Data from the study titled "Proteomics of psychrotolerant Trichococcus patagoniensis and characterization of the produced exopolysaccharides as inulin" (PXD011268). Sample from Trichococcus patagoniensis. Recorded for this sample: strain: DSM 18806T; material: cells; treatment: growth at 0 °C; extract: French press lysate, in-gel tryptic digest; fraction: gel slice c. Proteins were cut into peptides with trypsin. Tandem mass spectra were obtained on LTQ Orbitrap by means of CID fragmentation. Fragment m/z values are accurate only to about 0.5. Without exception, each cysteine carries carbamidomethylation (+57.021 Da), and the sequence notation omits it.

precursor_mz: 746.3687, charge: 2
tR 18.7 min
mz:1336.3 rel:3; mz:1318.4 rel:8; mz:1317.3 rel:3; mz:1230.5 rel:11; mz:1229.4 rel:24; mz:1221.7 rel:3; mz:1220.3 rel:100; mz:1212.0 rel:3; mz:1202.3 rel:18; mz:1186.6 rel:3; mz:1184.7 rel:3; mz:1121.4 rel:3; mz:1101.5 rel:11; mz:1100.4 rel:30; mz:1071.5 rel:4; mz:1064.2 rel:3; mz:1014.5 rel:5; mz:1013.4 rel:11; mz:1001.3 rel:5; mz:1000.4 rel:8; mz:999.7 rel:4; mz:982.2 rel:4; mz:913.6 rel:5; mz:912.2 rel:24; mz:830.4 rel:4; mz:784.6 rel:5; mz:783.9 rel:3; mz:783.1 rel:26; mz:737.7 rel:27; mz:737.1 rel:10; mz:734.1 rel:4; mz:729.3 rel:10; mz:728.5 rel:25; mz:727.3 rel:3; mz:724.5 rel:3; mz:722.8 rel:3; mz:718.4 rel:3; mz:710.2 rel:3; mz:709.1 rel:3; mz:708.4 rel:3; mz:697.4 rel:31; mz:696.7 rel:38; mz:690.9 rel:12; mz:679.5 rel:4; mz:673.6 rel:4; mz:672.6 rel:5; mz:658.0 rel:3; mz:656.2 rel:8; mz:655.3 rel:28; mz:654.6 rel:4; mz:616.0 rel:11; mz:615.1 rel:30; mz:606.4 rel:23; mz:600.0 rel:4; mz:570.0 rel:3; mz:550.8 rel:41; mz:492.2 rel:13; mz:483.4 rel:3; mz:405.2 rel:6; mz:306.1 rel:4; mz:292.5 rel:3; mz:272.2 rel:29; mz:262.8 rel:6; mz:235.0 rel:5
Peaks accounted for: y9^2 550.8 | y11^2 696.7 | y10^2 615.1 | y9 1100.4 | y5 655.3 | y6 783.1 | y7 912.2 | y10 1229.4 | y10-H2O^2 606.4 | y4 492.2 | y8 1013.4 | y9 iso1 1101.5 | y10 iso1 1230.5 | precursor-H2O^2 737.1 | y5 iso1 656.2 | b8 1000.4 | b2 262.8 | y3 405.2 | y8 iso1 1014.5 | a2 235.0 | b8 iso1 1001.3 | b8-H2O 982.2 | y2 306.1 | b6 709.1 | b11 1317.3 | b10 1186.6
Assignment: VYESTEKYSVMR - 0.99
Precursor mass error: +10.3 ppm; Intensity explained: 51%; Cleavages seen: 11 of 11; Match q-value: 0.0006